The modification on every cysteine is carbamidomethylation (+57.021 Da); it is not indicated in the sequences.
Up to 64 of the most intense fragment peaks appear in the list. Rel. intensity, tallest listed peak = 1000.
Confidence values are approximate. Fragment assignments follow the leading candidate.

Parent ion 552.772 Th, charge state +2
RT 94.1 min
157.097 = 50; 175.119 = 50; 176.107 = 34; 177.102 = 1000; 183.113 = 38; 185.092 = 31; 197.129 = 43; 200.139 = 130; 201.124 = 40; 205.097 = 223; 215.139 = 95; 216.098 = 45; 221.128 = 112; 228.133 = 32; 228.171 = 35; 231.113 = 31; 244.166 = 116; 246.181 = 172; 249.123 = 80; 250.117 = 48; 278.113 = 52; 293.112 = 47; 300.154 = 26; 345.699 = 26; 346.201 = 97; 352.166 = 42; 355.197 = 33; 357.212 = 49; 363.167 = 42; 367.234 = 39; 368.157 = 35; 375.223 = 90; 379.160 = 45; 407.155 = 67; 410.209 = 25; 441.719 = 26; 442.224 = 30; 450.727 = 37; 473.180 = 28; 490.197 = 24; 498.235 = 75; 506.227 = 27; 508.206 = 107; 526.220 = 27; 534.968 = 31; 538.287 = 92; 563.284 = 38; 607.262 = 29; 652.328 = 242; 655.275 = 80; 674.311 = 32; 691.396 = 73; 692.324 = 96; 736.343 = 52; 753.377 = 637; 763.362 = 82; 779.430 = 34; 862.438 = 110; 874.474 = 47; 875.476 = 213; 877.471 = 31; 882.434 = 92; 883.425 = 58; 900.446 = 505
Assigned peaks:
| m/z | ion |
|---|---|
| 246.181 | y2 +VK |
| 375.223 | y3 +E |
| 538.287 | y4 +Y |
| 652.328 | y5 +N |
| 753.377 | y6 +T |
| 900.446 | y7 +F |
| 450.727 | y7^2+ |
| 205.097 | b2 +GF |
| 352.166 | b3 +F |
| 228.171 | y2-H2O |
| 357.212 | y3-H2O |
| 882.434 | y7-H2O |
| 883.425 | y7-NH3 |
| 441.719 | y7-H2O^2+ |
| 177.102 | a2 |
| 216.098 | int. TN |
| 221.128 | int. FT-CO |
| 231.113 | int. FT-H2O |
| 249.123 | int. FT |
| 250.117 | int. NY-CO |
| 278.113 | int. NY |
| 293.112 | int. YE |
| 363.167 | int. FTN |
| 379.160 | int. TNY |
| 407.155 | int. NYE |
| 506.227 | int. NYEV |
| 508.206 | int. TNYE |
| 442.224 | y7-H2O^2+ iso1 |
Sequence: GFFTNYEVK
Estimated confidence: 99%
Chemical formula: C53H73N11O15 | Share of listed intensity explained: 66% | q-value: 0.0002 | Neutral mass: 1103.529 Da

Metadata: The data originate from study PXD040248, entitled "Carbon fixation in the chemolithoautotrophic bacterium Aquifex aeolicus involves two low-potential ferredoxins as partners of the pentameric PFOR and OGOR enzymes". Taxonomy: Aquifex aeolicus. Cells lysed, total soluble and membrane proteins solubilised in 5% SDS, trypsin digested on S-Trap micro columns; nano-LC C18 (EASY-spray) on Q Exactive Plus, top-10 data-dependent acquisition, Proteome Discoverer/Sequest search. Experimental condition: strain: VF5; material: cells; medium: SME mineral medium with H2/CO2 and thiosulfate; time: late exponential phase; extract: soluble fraction. Protease used: trypsin. Ions fragmented via HCD.